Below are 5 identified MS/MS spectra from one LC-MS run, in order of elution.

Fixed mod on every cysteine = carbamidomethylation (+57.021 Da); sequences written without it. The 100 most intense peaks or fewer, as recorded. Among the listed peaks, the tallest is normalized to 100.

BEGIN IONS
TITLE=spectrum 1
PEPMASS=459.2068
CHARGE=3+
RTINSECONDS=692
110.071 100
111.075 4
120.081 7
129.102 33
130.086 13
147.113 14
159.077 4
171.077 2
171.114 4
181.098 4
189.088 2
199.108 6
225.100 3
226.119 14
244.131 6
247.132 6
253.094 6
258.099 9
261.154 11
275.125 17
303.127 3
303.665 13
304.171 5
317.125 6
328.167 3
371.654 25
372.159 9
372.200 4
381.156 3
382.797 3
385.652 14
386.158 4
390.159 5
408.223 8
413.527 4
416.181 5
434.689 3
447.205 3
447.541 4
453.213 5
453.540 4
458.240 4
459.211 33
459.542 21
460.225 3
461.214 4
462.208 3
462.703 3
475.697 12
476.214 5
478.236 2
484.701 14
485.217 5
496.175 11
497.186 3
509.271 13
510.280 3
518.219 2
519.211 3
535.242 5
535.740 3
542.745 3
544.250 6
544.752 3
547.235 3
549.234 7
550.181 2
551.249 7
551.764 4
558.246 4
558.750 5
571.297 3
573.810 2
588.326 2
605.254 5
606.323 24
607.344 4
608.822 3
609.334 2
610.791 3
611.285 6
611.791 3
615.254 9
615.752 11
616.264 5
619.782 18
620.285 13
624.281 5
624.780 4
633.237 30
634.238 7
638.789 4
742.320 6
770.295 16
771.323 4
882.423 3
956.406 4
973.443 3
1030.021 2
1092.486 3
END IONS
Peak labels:
y1 147.113
y2 261.154
y3 408.223
y4 509.271
y5 606.323
y5++ 303.665
y6++ 372.200
y9++ 551.249
y10++ 619.782
b2 275.125
b3 390.159
b4 518.219
b5 633.237
b5++ 317.125
b6 770.295
b6++ 385.652
b8++ 484.701
b9++ 558.246
b10++ 615.254
y1-H2O 129.102
y1-NH3 130.086
y2-NH3 244.131
y8-NH3++ 485.217
y9-NH3++ 542.745
b8-H2O++ 475.697
b9-H2O++ 549.234
a2 247.132
prec-H2O+++ 453.213
prec-NH3+++ 453.540
prec+++ 459.211
internal-PT-CO 171.114
internal-PT-H2O 181.098
internal-PT 199.108
internal-HD-CO 225.100
internal-HD 253.094
internal-HDQD 496.175
imm H 110.071
imm F 120.081
imm H isotope 111.075
b6++ isotope 386.158
prec+++ isotope 459.542
b9++ isotope 558.750
b10++ isotope 615.752
y10++ isotope 620.285
b5 isotope 634.238
Possible sequences: {"HHDQDHPTFNK": "99%"}
Chemical formula: C59H82N20O19
Calculated monoisotopic mass: 1374.6065 Da
Mass error: -5.8 ppm
Measured neutral mass: 1374.599 Da
Order not shown by the fragments: none

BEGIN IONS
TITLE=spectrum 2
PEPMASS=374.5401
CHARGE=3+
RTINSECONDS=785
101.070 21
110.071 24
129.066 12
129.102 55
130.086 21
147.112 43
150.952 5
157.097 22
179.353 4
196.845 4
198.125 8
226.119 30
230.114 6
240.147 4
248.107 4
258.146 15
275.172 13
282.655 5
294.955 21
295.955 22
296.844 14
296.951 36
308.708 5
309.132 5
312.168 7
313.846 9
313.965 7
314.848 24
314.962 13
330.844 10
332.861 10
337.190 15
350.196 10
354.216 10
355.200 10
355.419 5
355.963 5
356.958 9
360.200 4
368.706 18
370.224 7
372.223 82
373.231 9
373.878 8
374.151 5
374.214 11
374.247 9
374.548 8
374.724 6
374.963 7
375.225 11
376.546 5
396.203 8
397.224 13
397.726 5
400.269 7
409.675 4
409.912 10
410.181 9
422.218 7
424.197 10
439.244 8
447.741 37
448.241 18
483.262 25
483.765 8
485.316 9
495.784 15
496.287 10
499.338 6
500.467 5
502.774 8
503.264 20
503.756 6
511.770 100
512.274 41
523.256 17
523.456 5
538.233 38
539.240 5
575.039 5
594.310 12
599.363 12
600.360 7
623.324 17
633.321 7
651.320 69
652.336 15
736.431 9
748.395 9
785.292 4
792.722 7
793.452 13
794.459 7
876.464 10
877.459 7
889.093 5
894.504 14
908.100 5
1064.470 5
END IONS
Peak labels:
y1 147.112
y2 275.172
y3 372.223
y4 485.316
y6++ 368.706
y7++ 397.224
y8++ 447.741
y9++ 483.262
y10++ 511.770
b2 157.097
b6 523.256
y1-NH3 130.086
y2-NH3 258.146
y3-NH3 355.200
y6-NH3++ 360.200
y8-H2O 876.464
y10-H2O++ 502.774
y10-NH3++ 503.264
a2 129.102
internal-GA 129.066
internal-PQ-CO 198.125
internal-PQ 226.119
internal-GAT 230.114
internal-GHN 309.132
imm Q 101.070
imm H 110.071
y7++ isotope 397.726
y8++ isotope 448.241
y9++ isotope 483.765
y10++ isotope 512.274
Possible sequences: {"VGATGHNIPQK": "99%"}
Chemical formula: C48H80N16O15
Calculated monoisotopic mass: 1120.5989 Da
Mass error: -0.4 ppm
Measured neutral mass: 1120.598 Da
Order not shown by the fragments: none

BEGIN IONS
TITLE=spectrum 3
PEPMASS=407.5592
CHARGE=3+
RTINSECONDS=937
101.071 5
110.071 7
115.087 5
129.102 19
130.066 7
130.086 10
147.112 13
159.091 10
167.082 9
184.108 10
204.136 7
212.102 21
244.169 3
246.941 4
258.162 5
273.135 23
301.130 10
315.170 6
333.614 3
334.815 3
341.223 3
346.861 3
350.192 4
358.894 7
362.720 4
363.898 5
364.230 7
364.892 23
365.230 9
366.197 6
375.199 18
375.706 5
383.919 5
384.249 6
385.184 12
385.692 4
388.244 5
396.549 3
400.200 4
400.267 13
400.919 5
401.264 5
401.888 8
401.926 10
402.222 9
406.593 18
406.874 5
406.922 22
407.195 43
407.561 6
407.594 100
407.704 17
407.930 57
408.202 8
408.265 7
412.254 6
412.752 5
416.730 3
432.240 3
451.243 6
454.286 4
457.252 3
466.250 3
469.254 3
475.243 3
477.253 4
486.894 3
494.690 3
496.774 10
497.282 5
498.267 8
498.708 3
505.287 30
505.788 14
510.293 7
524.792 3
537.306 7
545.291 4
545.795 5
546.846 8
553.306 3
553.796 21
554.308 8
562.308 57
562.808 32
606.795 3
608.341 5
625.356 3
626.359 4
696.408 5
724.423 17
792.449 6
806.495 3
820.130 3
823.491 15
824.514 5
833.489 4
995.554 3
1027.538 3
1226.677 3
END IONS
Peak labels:
y1 147.112
y2 204.136
y4 469.254
y5 625.356
y6 724.423
y6++ 362.720
y7 823.491
y7++ 412.254
y8++ 505.287
y9++ 562.308
b2 212.102
y1-H2O 129.102
y1-NH3 130.086
y3-NH3 315.170
y4-H2O 451.243
y8-NH3++ 496.774
y9-NH3++ 553.796
a2 184.108
prec-NH3+++ 401.888
prec+++ 407.561
internal-NWV 400.200
imm Q 101.071
imm H 110.071
imm W 159.091
prec-NH3+++ isotope 402.222
y7++ isotope 412.752
y8++ isotope 505.788
y9++ isotope 562.808
Possible sequences: {"PNWVVRHQGK": "99%"}
Chemical formula: C55H85N19O13
Calculated monoisotopic mass: 1219.6574 Da
Mass error: -1.4 ppm
Measured neutral mass: 1219.656 Da
Order not shown by the fragments: H7-Q8

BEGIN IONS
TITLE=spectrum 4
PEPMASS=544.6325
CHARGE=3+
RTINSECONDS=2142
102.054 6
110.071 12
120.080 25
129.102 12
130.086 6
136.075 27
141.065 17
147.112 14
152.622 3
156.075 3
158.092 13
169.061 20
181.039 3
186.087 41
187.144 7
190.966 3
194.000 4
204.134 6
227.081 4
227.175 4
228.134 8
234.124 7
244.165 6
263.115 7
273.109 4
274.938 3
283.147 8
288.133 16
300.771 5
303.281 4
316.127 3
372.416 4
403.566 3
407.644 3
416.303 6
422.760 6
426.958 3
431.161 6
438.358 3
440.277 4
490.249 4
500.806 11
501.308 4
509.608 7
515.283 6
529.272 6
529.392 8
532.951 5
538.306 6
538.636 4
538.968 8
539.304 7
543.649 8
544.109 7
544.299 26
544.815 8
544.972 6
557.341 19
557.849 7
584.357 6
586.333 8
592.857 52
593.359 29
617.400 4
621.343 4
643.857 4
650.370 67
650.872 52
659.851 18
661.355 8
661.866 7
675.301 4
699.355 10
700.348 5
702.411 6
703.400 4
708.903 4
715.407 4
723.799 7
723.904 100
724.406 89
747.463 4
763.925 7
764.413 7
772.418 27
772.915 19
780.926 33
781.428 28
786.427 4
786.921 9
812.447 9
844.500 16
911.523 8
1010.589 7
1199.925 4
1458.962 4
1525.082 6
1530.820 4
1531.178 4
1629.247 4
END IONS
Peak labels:
y1 147.112
y9++ 557.341
y10++ 592.857
y11++ 650.370
y12++ 723.904
y13++ 780.926
b2 186.087
y1-H2O 129.102
y1-NH3 130.086
y13-NH3++ 772.418
b2-NH3 169.061
b3-NH3 316.127
b4-NH3 431.161
a2 158.092
internal-IL 227.175
imm E 102.054
imm F 120.080
y10++ isotope 593.359
y11++ isotope 650.872
y12++ isotope 724.406
y13-NH3++ isotope 772.915
y13++ isotope 781.428
Possible sequences: {"ANFDAIRDAEILRK": "99%"}
Chemical formula: C71H118N22O22
Calculated monoisotopic mass: 1630.8791 Da
Mass error: -2.1 ppm
Measured neutral mass: 1630.876 Da
Order not shown by the fragments: I6-R13

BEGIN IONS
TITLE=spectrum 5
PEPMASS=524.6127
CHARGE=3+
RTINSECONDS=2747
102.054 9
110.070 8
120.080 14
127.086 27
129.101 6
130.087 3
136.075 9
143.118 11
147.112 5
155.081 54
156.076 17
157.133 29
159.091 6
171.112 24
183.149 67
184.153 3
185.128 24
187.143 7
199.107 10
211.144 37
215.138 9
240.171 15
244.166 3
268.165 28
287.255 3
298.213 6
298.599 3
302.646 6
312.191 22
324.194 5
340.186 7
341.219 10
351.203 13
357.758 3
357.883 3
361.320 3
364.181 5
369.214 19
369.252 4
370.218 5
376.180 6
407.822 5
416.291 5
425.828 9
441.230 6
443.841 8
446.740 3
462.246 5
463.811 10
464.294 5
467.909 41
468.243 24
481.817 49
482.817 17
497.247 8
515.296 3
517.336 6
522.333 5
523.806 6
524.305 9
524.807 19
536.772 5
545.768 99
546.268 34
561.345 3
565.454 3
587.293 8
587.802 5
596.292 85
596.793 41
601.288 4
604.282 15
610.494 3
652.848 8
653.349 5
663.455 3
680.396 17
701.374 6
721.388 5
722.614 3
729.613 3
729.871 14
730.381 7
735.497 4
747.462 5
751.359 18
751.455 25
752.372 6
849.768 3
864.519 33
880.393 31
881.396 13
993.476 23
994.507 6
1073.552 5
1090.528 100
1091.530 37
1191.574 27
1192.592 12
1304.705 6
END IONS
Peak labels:
y1 156.076
y4 604.282
y4++ 302.646
y5 751.359
y5++ 376.180
y6 880.393
y7 993.476
y7++ 497.247
y8 1090.528
y8++ 545.768
y9 1191.574
y9++ 596.292
y11+++ 467.909
y12++ 729.871
b2 171.112
b3 268.165
y9-H2O++ 587.293
b6-H2O 561.345
a2 143.118
a3 240.171
internal-GP-CO 127.086
internal-GP 155.081
internal-PI-CO 183.149
internal-IT-CO 187.143
internal-TP 199.107
internal-PI 211.144
internal-IT 215.138
internal-PIT 312.191
internal-PLE 340.186
internal-GPIT 369.214
internal-TPLE 441.230
imm E 102.054
imm H 110.070
imm F 120.080
imm Y 136.075
internal-PI-CO isotope 184.153
internal-GPIT isotope 370.218
y11+++ isotope 468.243
y8++ isotope 546.268
y9++ isotope 596.793
y6 isotope 881.396
y8 isotope 1091.530
Possible sequences: {"IGPITPLEFYREH": "99%"}
Chemical formula: C74H110N18O20
Calculated monoisotopic mass: 1570.8144 Da
Mass error: +1.2 ppm
Measured neutral mass: 1570.816 Da
Order not shown by the fragments: Y10-E12
Looks chimeric with: ALLAYTLGVK/2 at m/z 524.82, with y1 147.112, b2 185.128, b3 298.213, y5 517.336, y6 680.396, y8 864.519

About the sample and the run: Sample species: Homo sapiens. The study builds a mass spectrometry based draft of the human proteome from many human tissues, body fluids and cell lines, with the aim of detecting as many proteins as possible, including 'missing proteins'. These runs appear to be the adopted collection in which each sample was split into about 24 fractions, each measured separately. Ions fragmented via HCD.